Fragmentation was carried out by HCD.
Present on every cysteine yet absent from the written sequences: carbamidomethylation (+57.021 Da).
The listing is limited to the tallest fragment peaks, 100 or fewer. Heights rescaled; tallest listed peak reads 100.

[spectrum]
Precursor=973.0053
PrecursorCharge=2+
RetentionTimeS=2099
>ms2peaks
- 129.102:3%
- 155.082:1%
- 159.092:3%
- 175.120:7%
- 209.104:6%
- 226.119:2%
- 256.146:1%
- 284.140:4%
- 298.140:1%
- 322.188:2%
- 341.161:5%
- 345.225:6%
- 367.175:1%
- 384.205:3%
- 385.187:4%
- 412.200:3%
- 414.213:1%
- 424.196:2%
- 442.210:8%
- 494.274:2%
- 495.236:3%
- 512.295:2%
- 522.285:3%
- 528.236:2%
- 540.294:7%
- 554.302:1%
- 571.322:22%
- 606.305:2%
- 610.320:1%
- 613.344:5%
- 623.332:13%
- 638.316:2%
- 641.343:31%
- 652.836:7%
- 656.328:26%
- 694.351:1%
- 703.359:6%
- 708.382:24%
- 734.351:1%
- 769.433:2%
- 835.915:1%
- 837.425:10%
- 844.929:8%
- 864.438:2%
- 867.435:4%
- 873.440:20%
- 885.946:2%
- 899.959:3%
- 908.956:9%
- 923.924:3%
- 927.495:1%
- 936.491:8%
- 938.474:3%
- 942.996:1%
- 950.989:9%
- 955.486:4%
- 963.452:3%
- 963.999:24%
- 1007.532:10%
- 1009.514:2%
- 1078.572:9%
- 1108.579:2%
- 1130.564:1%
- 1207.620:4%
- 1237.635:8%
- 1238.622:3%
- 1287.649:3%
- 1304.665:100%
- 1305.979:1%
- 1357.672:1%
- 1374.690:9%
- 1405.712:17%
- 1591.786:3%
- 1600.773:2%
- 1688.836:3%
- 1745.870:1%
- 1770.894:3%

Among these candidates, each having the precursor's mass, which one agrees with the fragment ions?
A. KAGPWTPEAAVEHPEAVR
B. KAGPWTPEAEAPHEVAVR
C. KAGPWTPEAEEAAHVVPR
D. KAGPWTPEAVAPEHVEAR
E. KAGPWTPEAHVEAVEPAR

A
The counts of b and y ions that match are 30 for A, 22 for B, 21 for C, 22 for D and 22 for E.

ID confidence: secure, 99%
Fragment ions: 155.082 internal-GP, 159.092 immonium W, 175.120 y1, 226.119 internal-AGP, 256.146 internal-PW-CO, 284.140 internal-PW, 298.140 internal-PEA, 341.161 internal-GPW, 345.225 y3, 367.175 internal-PWT-H2O, 385.187 internal-PWT, 412.200 internal-AGPW, 442.210 internal-GPWT, 522.285 b5-H2O, 540.294 b5, 571.322 y5, 613.344 a6, 623.332 b6-H2O, 641.343 b6, 652.836 y12^2, 694.351 y13-H2O^2, 703.359 y13^2, 708.382 y6, 835.915 y15-H2O^2, 837.425 y7, 844.929 y15^2, 864.438 y16-H2O^2, 867.435 b8, 873.440 y16^2, 885.946 b17^2, 899.959 y17-H2O^2, 908.956 y17^2, 936.491 y8, 938.474 b9, 963.999 precursor-H2O^2, 1007.532 y9, 1009.514 b10, 1078.572 y10, 1108.579 b11, 1207.620 y11, 1237.635 b12, 1287.649 y12-NH3, 1304.665 y12, 1357.672 b13-NH3, 1374.690 b13, 1405.712 y13, 1591.786 y14, 1600.773 b15, 1688.836 y15, 1745.870 y16, 1770.894 b17